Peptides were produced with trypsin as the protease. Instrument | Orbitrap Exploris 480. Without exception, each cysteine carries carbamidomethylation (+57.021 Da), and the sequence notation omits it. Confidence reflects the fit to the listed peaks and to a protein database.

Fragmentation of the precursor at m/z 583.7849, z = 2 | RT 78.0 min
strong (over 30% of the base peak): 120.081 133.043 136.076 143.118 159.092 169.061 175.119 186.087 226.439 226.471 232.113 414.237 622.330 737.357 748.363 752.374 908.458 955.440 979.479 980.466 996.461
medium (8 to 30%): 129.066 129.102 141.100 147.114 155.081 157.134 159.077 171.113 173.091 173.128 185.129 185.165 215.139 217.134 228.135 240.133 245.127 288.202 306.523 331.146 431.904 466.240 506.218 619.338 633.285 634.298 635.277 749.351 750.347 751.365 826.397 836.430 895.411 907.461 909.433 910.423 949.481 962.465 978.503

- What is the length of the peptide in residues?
  11 residues long.

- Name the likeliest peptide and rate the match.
  GICVDGVAGYR
Assignment confidence: very high, 99%

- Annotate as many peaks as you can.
  133.043 = immonium C(cam), 136.076 = immonium Y, 143.118 = a2, 171.113 = b2, 175.119 = y1, 228.135 = internal-GVA, 331.146 = b3, 466.240 = y4, 622.330 = y6, 737.357 = y7, 836.430 = y8, 996.461 = y9

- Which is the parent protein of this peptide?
  Sushi, von Willebrand factor type A, EGF and pentraxin domain-containing protein 1 (SVEP1, Q4LDE5), residues 1282 to 1292.

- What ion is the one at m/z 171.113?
  That's b2 at m/z 171.113, in other words the first 2 residues (GI), charge 1+.